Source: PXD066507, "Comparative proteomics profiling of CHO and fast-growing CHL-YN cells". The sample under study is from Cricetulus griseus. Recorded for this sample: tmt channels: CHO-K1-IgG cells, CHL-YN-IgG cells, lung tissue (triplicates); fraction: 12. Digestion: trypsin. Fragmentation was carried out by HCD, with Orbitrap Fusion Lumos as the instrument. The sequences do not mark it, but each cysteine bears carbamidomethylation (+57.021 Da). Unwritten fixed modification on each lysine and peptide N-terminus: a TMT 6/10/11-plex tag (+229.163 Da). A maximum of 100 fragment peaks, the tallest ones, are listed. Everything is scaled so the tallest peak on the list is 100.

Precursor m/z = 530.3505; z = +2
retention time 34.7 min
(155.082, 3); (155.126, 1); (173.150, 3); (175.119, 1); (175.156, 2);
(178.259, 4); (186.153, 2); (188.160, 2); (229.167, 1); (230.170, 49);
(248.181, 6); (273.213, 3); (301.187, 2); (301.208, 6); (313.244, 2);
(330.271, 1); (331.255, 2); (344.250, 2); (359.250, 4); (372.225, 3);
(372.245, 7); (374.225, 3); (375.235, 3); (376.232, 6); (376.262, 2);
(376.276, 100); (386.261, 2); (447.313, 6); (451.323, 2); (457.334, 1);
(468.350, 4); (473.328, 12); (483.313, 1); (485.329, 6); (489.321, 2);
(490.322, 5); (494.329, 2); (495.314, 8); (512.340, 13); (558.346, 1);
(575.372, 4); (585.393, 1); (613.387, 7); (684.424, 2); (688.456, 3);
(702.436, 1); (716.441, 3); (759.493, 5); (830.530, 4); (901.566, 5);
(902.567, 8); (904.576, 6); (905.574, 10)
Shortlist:
  AALAGAK (confidence 0.55)
  AALAAGK (confidence 0.20)
Neutral mass: 1058.686 Da
Assigned peaks, taking the likeliest candidate: 376.276 [y1]; 447.313 [y2]; 575.372 [y4]; 688.456 [y5]; 759.493 [y6]; 301.208 [b1]; 372.245 [b2]; 485.329 [b3]; 613.387 [b5]; 684.424 [b6]; 359.250 [y1-NH3]; 558.346 [y4-NH3]; 273.213 [a1]; 344.250 [a2]; 457.334 [a3]; 585.393 [a5]; 230.170 [cleaved tag]